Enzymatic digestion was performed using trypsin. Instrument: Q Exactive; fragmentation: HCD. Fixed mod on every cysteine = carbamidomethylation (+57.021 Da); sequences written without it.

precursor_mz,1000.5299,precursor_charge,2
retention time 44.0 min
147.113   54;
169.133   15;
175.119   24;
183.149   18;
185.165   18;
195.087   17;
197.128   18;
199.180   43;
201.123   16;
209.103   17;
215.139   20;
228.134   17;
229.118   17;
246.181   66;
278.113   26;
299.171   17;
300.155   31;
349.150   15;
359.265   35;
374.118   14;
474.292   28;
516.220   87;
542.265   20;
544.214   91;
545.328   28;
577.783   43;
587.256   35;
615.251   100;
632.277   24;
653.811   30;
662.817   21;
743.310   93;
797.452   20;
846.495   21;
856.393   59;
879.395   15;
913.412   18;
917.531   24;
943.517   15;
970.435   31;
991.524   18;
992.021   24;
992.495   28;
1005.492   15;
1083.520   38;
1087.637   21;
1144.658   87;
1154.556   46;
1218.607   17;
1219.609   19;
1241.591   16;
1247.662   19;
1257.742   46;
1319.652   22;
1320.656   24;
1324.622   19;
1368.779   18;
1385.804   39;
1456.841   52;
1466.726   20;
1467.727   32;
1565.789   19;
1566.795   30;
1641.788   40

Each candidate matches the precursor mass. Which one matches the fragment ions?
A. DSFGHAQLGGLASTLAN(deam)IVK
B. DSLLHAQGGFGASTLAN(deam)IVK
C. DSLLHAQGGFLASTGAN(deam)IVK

Answer A: DSFGHAQLGGLASTLAN(deam)IVK. Matching the b and y ions to the spectrum gives 25 for A, 13 for B and 6 for C.

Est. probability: 0.99
Assignments: {"147.113": "y1", "195.087": "int(GH)", "197.128": "int(TL-H2O)", "201.123": "int(N(deam)I-CO)", "209.103": "int(HA)", "215.139": "int(TL)", "228.134": "int(LGG)", "229.118": "int(N(deam)I)", "246.181": "y2", "299.171": "int(QLG)", "300.155": "int(LAN(deam))", "359.265": "y3", "474.292": "y4", "516.220": "a5", "542.265": "b11++", "544.214": "b5", "545.328": "y5", "577.783": "b12++", "587.256": "a6", "615.251": "b6", "662.817": "b14-H2O++", "743.310": "b7", "797.452": "y16++", "846.495": "y8", "856.393": "b8", "913.412": "b9", "917.531": "y9", "970.435": "b10", "991.524": "parent-H2O++", "992.021": "parent-NH3++", "1083.520": "b11", "1087.637": "y11", "1144.658": "y12", "1154.556": "b12", "1241.591": "b13", "1257.742": "y13", "1324.622": "b14-H2O", "1368.779": "y14-NH3", "1385.804": "y14", "1456.841": "y15", "1641.788": "b17"}